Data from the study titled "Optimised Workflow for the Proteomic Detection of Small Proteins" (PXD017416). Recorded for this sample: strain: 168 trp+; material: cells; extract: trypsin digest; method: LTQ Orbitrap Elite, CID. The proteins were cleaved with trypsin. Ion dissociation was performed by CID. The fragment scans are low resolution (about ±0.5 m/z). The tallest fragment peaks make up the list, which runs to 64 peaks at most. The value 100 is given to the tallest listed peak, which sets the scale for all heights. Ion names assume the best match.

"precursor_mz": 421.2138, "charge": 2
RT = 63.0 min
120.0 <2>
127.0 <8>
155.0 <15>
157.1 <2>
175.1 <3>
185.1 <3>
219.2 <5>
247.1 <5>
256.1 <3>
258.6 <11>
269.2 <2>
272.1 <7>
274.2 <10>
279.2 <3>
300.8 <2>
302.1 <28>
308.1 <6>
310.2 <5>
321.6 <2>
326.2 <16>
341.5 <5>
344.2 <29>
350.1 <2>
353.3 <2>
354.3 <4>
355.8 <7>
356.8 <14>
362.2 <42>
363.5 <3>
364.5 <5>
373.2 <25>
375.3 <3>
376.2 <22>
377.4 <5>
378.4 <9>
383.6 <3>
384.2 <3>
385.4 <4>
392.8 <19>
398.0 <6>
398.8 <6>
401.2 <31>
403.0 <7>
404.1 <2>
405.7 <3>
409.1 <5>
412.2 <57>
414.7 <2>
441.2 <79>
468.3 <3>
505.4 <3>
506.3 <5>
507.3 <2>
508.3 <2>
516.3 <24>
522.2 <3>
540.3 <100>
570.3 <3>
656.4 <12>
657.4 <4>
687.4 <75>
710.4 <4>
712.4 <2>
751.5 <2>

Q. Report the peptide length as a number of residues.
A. The peptide is 8 residues long.

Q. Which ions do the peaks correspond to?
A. 269.2: y2; 326.2: y3; 441.2: y4; 540.3: y5; 687.4: y6; 344.2: y6^2; 392.8: y7^2; 155.0: b2; 302.1: b3; 401.2: b4; 516.3: b5; 710.4: b7; 522.2: y5-18; 127.0: a2; 274.2: a3; 412.2: p-18^2; 120.0: Imm-F

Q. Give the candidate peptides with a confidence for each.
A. GPFVDGHL (confidence 0.99)

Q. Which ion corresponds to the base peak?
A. m/z 540.3 is labelled y5, which refers to the last 5 residues (VDGHL), charge 1+.

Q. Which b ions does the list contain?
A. b2, b3, b4, b5 and b7.

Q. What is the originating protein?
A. Small ribosomal subunit protein uS19 (rpsS, P21476), residues 8 to 15.